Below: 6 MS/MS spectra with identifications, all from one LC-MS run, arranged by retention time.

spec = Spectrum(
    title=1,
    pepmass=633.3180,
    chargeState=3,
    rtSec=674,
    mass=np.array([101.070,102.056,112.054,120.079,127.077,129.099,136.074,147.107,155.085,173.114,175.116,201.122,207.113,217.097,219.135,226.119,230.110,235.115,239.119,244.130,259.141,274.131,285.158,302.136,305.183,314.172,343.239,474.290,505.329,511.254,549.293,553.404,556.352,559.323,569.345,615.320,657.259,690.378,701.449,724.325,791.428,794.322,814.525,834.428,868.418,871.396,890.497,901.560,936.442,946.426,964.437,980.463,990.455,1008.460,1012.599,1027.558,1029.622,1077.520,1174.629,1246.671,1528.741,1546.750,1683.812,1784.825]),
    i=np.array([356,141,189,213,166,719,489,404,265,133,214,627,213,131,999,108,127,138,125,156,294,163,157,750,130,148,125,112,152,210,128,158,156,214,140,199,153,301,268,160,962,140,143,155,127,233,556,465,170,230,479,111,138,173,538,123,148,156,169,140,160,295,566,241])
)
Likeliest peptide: ITHEQDFHVTSETVVR - 99%
Precursor neutral mass: 1896.932 Da
Matched peaks: 101.070: imm. Q, 102.056: imm. E, 120.079: imm. F, 175.116: y1, 690.378: y6, 724.325: b6, 791.428: y7, 871.396: b7, 890.497: y8, 980.463: a8, 990.455: b8-H2O, 1008.460: b8, 1027.558: y9, 1174.629: y10, 1528.741: y13-H2O, 1546.750: y13, 1683.812: y14

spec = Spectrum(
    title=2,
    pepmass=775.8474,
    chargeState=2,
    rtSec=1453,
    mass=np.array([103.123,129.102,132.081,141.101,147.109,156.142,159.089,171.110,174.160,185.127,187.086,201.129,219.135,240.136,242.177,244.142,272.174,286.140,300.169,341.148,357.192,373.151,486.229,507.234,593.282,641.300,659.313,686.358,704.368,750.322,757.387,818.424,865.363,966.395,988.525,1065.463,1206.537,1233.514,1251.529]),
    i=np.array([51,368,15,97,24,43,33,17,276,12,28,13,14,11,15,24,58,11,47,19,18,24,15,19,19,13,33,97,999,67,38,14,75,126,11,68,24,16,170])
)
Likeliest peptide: LWGEVTENDSMNR - 99%
Precursor neutral mass: 1549.680 Da
Matched peaks: 159.089: imm. W, 272.174: a2, 286.140: internal GEV, 300.169: b2, 357.192: b3, 373.151: internal WGE, 507.234: y4, 686.358: b6, 966.395: y8, 1065.463: y9, 1233.514: y11-H2O, 1251.529: y11

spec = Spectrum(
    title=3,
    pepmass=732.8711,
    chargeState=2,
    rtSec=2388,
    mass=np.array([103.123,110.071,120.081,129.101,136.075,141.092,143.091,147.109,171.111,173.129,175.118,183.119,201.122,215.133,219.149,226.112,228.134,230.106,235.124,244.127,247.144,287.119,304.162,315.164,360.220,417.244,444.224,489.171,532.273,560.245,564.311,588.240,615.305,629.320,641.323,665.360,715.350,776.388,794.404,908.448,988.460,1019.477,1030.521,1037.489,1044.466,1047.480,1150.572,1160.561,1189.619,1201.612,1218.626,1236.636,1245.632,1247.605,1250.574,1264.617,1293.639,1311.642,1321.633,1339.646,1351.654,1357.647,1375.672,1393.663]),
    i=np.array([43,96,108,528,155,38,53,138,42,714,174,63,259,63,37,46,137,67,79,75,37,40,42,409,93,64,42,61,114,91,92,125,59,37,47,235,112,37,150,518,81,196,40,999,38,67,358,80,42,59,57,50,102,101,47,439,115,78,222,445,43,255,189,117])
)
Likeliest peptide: SINIENETFLER - 99%
Precursor neutral mass: 1463.728 Da
Matched peaks: 120.081: imm. F, 173.129: a2, 175.118: y1, 201.122: b2, 228.134: internal IN, 304.162: y2, 315.164: b3, 417.244: y3, 564.311: y4, 665.360: y5, 776.388: y6-H2O, 794.404: y6, 908.448: y7, 1019.477: y8-H2O, 1037.489: y8, 1150.572: y9, 1247.605: y10-NH3, 1264.617: y10

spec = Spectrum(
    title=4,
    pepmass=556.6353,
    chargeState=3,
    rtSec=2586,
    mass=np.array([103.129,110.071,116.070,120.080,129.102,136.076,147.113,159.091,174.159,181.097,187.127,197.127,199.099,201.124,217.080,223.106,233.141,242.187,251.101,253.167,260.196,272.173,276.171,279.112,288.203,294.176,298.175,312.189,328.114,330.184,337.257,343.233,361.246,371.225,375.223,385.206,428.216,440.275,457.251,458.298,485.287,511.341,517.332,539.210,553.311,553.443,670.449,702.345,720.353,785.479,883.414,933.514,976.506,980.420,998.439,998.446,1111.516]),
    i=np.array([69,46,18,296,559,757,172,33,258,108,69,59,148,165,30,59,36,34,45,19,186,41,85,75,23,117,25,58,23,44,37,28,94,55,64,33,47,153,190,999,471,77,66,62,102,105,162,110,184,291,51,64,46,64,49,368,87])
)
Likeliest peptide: FKVEESYDLVPTLK - 99%
Precursor neutral mass: 1666.884 Da
Matched peaks: 120.080: imm. F, 129.102: y1-H2O, 136.076: imm. Y, 147.113: y1, 197.127: internal VP, 217.080: internal ES, 223.106: internal SY-CO, 242.187: y2-H2O, 251.101: internal SY, 260.196: y2, 276.171: b2, 298.175: internal VPT, 312.189: internal PTL, 343.233: y3-H2O, 361.246: y3, 458.298: y4, 670.449: y6, 702.345: b6-H2O, 720.353: b6, 785.479: y7, 883.414: b7, 980.420: b8-H2O, 998.446: b8, 1111.516: b9

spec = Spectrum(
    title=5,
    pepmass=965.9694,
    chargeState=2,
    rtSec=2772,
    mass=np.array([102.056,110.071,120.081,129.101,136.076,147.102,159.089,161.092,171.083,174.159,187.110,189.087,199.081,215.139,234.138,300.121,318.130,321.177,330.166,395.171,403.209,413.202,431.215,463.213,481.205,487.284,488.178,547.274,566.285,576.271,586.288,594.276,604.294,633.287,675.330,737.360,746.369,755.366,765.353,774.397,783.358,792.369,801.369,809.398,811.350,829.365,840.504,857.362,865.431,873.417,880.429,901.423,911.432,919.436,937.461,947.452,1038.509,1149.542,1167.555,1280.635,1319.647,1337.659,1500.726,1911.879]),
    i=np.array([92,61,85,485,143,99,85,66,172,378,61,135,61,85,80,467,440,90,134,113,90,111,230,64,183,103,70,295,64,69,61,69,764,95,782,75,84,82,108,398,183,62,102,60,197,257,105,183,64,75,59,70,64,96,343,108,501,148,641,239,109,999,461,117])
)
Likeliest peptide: TSELYGLETYVAGPESSK - 99%
Precursor neutral mass: 1929.924 Da
Matched peaks: 102.056: imm. E, 129.101: y1-H2O, 136.076: imm. Y, 161.092: a2, 189.087: b2, 300.121: b3-H2O, 318.130: b3, 321.177: y3, 330.166: internal SEL, 413.202: b4-H2O, 431.215: b4, 547.274: y5, 566.285: a5, 576.271: b5-H2O, 586.288: y6-H2O, 594.276: b5, 604.294: y6, 633.287: b6-H2O, 675.330: y7, 746.369: b7-H2O, 774.397: y8, 937.461: y9, 1038.509: y10, 1149.542: y11-H2O, 1167.555: y11, 1280.635: y12, 1319.647: y13-H2O, 1337.659: y13, 1500.726: y14

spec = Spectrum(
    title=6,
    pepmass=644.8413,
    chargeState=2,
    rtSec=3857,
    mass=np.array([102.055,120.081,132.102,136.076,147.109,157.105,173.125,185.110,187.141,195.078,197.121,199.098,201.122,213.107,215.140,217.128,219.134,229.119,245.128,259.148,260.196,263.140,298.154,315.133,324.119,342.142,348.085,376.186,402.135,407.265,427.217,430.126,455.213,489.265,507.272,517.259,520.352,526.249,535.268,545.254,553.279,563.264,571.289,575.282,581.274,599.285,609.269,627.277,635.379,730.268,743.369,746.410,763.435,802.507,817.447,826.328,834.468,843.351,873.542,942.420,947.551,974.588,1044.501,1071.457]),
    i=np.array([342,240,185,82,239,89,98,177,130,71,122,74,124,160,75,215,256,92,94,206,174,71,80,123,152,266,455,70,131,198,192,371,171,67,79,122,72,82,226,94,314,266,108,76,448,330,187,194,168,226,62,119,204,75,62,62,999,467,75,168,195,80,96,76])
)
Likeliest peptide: (pyro)-QTEIAQDIFLK - 99%
Precursor neutral mass: 1287.668 Da
Matched peaks: 102.055: imm. E, 120.081: imm. F, 195.078: b2-H2O, 260.196: y2, 324.119: b3-H2O, 376.186: internal DIF, 407.265: y3, 427.217: a4, 455.213: b4, 520.352: y4, 526.249: b5, 635.379: y5, 746.410: y6-NH3, 763.435: y6, 817.447: y7-NH3, 834.468: y7, 947.551: y8

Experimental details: The digest was prepared with trypsin.